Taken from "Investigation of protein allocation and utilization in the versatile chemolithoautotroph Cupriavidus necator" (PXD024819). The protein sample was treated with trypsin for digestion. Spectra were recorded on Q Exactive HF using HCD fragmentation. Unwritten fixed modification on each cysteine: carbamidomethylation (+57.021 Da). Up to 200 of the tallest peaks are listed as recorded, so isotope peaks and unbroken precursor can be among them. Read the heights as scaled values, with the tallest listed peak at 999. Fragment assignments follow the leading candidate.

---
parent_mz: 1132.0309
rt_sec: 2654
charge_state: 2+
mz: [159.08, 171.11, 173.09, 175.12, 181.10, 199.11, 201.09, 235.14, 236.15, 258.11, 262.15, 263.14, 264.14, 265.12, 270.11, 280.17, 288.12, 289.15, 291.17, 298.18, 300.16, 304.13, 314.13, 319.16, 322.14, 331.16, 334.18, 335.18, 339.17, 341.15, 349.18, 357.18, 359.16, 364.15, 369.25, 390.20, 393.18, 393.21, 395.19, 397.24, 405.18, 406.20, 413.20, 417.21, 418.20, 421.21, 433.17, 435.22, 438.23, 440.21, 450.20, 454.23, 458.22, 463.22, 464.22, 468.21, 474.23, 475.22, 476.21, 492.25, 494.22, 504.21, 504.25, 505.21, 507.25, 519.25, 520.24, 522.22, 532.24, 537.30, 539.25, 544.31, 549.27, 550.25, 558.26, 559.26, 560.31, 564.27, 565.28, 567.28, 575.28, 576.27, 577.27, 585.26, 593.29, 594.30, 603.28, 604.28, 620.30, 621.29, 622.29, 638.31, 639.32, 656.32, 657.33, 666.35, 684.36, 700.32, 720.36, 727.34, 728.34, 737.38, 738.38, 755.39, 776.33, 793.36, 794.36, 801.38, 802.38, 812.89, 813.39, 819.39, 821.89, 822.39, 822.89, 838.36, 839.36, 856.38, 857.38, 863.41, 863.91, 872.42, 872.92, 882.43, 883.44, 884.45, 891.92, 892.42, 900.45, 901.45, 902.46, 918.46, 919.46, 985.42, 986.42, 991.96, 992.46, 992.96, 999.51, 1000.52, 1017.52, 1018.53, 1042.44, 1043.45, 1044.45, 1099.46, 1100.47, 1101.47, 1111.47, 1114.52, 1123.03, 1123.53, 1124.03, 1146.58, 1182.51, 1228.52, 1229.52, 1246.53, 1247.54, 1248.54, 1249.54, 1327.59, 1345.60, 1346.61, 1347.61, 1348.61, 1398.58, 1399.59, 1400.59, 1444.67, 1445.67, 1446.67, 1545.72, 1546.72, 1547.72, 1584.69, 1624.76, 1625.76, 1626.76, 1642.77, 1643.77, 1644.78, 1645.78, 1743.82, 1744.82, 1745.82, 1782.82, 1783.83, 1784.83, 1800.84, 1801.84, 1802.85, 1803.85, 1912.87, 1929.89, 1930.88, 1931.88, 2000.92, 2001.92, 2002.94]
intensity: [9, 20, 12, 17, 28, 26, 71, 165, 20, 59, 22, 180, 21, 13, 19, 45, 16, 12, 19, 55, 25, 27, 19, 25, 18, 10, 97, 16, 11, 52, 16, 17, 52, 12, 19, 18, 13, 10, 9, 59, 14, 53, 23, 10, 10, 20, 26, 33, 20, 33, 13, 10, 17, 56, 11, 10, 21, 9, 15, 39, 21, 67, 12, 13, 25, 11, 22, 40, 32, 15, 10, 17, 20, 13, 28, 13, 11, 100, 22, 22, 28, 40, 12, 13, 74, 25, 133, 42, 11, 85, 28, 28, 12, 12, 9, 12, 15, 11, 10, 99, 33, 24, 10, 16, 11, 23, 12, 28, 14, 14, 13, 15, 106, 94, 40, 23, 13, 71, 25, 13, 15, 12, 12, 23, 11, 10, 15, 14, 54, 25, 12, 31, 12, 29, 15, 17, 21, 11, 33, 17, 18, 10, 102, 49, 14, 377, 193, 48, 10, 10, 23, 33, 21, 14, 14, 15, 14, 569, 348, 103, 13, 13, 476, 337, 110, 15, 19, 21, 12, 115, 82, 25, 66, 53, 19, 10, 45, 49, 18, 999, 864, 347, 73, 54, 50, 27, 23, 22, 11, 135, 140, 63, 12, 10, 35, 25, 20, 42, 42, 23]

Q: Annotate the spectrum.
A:
y16+ 1642.77
y16+ isotope 1643.77
y12+ 1246.53
y13+ 1345.60
y11+ 1099.46
y12+ isotope 1247.54
y16+ 2nd isotope 1644.78
y13+ isotope 1346.61
y11+ isotope 1100.47
b2+ 263.14
a2+ 235.14
y18+ isotope 1801.84
y18+ 1800.84
b6-H2O+ 603.28
y14+ 1444.67
y13+ 2nd isotope 1347.61
y16++ 821.89
y12+ 2nd isotope 1248.54
y10+ 1042.44
y6+ 564.27
y7+ 727.34
b3+ 334.18
y16++ isotope 822.39
b6+ 621.29
y14+ isotope 1445.67
a6+ 593.29
y16+ 3rd isotope 1645.78
y8+ 856.38
int. AE 201.09
y15+ 1545.72
y18+ 2nd isotope 1802.85
int. AEG 258.11
int. PTVV 397.24
b4+ 463.22
int. PTV 298.18
b9-H2O+ 900.45
y17+ 1743.82
y4+ 406.20
y15+ isotope 1546.72
int. AEGT 359.16
y17+ isotope 1744.82
y16-H2O+ isotope 1625.76
y10+ isotope 1043.45
y11+ 2nd isotope 1101.47
int. PTV-H2O 280.17
y16-H2O+ 1624.76
y20+ 2000.92
b6-H2O+ isotope 604.28
y20+ isotope 2001.92
y16++ 2nd isotope 822.89
a5+ 492.25
y19+ 1929.89
y7+ isotope 728.34
p-H2O++ isotope 1123.53
b10-H2O+ 999.51
a4+ 435.22
b9+ 918.46
y9+ 985.42
int. TP-H2O 181.10
b8-H2O+ 801.38
b6+ isotope 622.29
int. YGT-H2O 304.13
y17+ 2nd isotope 1745.82
int. TP 199.11
b9-H2O+ isotope 901.45
y14+ 2nd isotope 1446.67
y5+ 507.25
int. VAE 300.16
y19+ isotope 1930.88
a6+ isotope 594.30
y8+ isotope 857.38
y18-H2O+ 1782.82
p-H2O++ 1123.03
y20+ 2nd isotope 2002.94
b5+ 520.24
y18-H2O+ isotope 1783.83
y6+ isotope 565.28
y2+ 262.15
b2+ isotope 264.14
p-H2O++ 2nd isotope 1124.03
y20-H2O++ isotope 992.46
int. VA 171.11
y19+ 2nd isotope 1931.88
a2+ isotope 236.15
int. EGT-H2O 270.11
y15+ 2nd isotope 1547.72
y16-H2O+ 2nd isotope 1626.76
int. YGT 322.14
b10+ 1017.52
b10-H2O+ isotope 1000.52
int. PTVVF 544.31
y20-H2O++ 991.96
int. VAEG 357.18
y1+ 175.12
int. EGT 288.12
b3+ isotope 335.18
y3+ 349.18
y9+ isotope 986.42
b8+ 819.39
y18-H2O++ 891.92
y13+ 3rd isotope 1348.61
y12-H2O+ 1228.52
y17-H2O++ isotope 863.91
y12-H2O+ isotope 1229.52
y16-H2O++ 812.89
b11-H2O+ 1146.58
b8-H2O+ isotope 802.38
y10+ 2nd isotope 1044.45
y18-H2O++ isotope 892.42
y17-H2O++ 863.41
y13-H2O+ 1327.59
y16-H2O++ isotope 813.39
y12+ 3rd isotope 1249.54
int. AE-CO 173.09
y18+ 3rd isotope 1803.85
y17++ 872.42
b9-H2O+ 2nd isotope 902.46
y17++ isotope 872.92
b9+ isotope 919.46
y18-H2O+ 2nd isotope 1784.83
b4+ isotope 464.22
y20-H2O++ 2nd isotope 992.96
b7-H2O+ 700.32
b10+ isotope 1018.53
int. GT 159.08

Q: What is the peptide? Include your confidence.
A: YVAEGTPTVVFGGEEYGTGSSR [0.99]

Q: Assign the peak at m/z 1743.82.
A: The peak at m/z 1743.82 is assigned to y17+, which represents the last 17 residues (TPTVVFGGEEYGTGSSR), charge 1+.